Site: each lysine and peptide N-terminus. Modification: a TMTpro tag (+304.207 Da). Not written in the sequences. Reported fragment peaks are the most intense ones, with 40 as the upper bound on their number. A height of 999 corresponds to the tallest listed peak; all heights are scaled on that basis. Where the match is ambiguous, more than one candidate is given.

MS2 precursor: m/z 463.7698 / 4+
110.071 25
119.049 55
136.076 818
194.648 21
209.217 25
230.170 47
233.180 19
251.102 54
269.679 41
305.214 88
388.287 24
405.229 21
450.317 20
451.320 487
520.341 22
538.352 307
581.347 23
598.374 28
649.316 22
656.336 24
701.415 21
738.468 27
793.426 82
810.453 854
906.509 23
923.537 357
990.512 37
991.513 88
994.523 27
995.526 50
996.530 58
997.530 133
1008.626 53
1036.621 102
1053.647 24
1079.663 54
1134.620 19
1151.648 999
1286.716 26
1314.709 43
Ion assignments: y1 (451.320) | y2 (538.352) | y2^2 (269.679) | y3 (701.415) | b2 (598.374) | b4 (810.453) | b5 (923.537) | b6 (1036.621) | b7 (1151.648) | b8 (1314.709) | y2-H2O (520.341) | b2-NH3 (581.347) | b4-NH3 (793.426) | b5-NH3 (906.509) | b7-NH3 (1134.620) | a6 (1008.626) | a8 (1286.716) | internal YS (251.102) | imm(H) (110.071) | imm(Y) (136.076) | whole tag (305.214)
Best match: HRPDLIDYSK
Confidence: 99%
Mods: only the fixed ones | Explained intensity: 85% | Backbone bonds with an ion: 7 of 9 | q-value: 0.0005 | Organism: Homo sapiens | Neutral mass: 1851.050 Da

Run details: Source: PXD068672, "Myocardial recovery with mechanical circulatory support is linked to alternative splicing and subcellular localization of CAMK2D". The material is from Homo sapiens. SP3 digestion with Lys-C/trypsin, serial TiO2 then Fe-NTA phosphopeptide enrichment, TMTpro labelling, high-pH reversed-phase fractionation into 12 fractions, nanoLC C18 on Q Exactive HF-X, MS2 by HCD. Experimental condition: material: left ventricular myocardium. Digestion: trypsin. The experiment used Q Exactive HF-X as its mass spectrometer. Note that fragments of known charge are reported as if singly charged.